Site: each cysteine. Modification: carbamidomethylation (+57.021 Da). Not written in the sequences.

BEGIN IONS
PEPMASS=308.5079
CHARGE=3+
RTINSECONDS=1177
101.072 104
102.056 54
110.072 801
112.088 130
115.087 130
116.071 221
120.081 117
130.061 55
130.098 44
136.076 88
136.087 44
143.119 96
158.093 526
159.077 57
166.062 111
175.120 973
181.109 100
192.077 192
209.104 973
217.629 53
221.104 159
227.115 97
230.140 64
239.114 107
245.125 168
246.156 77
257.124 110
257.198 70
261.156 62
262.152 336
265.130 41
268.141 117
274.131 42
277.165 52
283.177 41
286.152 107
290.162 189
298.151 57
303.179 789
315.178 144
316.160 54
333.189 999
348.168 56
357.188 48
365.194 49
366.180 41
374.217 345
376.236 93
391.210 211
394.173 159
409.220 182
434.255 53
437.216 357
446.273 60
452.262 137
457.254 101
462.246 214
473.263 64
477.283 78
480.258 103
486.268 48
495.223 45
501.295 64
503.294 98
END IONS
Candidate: AHVELAGAR [75%]; alternatively AHVEIAGAR [25%]
These differ only by I and L, which have the same mass.
Measured neutral mass: 922.502 Da
Labelled peaks (first sequence):
102.056 → immonium E
110.072 → immonium H
112.088 → immonium R-17
158.093 → y1-17
175.120 → y1
181.109 → a2
209.104 → b2
246.156 → y2
286.152 → y3-17
290.162 → b3-18
303.179 → y3
348.168 → int(HVE-18)
357.188 → y4-17
366.180 → int(HVE)
374.217 → y4
409.220 → a4
437.216 → b4

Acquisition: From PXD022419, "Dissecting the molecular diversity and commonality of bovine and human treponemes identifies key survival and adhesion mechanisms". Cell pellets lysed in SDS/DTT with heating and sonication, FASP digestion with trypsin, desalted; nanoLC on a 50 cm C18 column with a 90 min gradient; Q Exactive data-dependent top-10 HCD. Sample conditions: material: cell pellet. Proteins were digested with trypsin. Data were collected on Q Exactive.